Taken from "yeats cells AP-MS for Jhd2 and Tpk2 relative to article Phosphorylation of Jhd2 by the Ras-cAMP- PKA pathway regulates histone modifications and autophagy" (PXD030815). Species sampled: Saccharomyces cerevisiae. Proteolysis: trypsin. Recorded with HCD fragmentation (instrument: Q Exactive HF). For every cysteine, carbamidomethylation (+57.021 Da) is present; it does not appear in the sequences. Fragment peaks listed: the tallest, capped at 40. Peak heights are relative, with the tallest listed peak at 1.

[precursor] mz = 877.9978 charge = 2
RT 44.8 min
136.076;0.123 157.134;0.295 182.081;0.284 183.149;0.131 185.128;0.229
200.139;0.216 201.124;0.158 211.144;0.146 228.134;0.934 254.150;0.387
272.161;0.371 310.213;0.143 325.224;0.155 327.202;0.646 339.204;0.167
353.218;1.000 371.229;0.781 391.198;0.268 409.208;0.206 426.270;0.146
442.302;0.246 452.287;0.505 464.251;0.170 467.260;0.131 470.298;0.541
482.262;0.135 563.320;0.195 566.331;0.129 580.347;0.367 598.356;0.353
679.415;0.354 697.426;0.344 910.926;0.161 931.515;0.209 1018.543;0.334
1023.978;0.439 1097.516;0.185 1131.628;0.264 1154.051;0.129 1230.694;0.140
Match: INSPIVISPTTTVGEVK, probability 85%
Modifications: none
Bond coverage: 5 of 16
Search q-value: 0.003
From protein: Inosine-5'-monophosphate dehydrogenase 4 (IMD4, P50094)
Taxon: Saccharomyces cerevisiae
Precursor neutral mass: 1753.981 Da
Order not shown by the fragments: I1-N2, S3-I5, P9-K17
What each peak is:
931.515	y9
1018.543	y10
1131.628	y11
1230.694	y12
228.134	b2
200.139	a2